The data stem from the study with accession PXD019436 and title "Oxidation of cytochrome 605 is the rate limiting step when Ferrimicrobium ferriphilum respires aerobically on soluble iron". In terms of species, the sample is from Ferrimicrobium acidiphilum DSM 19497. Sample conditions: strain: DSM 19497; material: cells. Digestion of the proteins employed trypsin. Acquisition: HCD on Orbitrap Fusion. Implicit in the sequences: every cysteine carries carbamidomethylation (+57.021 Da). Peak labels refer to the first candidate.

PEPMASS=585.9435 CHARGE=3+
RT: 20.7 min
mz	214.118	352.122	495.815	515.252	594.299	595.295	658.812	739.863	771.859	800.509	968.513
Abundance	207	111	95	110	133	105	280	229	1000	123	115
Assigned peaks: 594.299 [y5] | 658.812 [y12++] | 771.859 [y14++] | 214.118 [b2]
Top candidate: VNPEHGPM[+15.9949]NGISTCVK
Probability correct: 60%